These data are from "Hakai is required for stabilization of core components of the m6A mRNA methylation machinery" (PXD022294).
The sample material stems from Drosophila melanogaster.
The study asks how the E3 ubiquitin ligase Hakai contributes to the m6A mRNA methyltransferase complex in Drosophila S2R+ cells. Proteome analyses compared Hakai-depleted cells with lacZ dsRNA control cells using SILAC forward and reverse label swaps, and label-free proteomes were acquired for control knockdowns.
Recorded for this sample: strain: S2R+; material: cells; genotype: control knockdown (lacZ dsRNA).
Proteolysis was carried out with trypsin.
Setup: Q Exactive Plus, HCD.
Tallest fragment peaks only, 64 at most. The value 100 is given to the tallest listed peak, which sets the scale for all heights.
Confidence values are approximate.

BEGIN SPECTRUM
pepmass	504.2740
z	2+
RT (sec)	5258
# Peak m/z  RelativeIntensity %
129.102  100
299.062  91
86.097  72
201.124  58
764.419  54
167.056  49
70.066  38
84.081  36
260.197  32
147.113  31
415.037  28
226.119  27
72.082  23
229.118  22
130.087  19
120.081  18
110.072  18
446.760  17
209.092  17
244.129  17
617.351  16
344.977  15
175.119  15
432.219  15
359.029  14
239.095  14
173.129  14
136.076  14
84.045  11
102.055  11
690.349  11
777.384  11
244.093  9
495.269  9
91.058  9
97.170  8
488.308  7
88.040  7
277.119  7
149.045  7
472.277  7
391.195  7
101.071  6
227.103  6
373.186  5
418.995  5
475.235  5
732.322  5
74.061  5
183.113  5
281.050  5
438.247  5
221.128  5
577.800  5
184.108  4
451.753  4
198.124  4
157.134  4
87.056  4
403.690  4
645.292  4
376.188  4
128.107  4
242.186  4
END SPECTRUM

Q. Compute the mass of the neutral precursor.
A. The expression (m/z − 1.00728) × 2 evaluates to 1006.533 Da.

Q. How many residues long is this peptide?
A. 8 residues long.

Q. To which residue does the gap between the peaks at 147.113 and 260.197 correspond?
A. The spacing comes out at 113.084. That corresponds to leucine or isoleucine (L/I), residue mass 113.084.

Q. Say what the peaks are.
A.
147.113 y1+
260.197 y2+
488.308 y4+
617.351 y5+
764.419 y6+
446.760 y7++
244.129 b2+
391.195 b3+
129.102 y1-H2O+
130.087 y1-NH3+
242.186 y2-H2O+
438.247 y7-NH3++
226.119 b2-H2O+
227.103 b2-NH3+
373.186 b3-H2O+
88.040 a1+
495.269 p-H2O++
376.188 internal FEV
72.082 immonium V
84.045 immonium E-H2O
84.081 immonium K-NH3
86.097 immonium L/I
102.055 immonium E
120.081 immonium F

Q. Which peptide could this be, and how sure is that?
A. DKFEVELK
Estimated probability: 99%

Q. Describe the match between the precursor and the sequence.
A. Theoretical m/z 504.2740; mass error -0.1 ppm.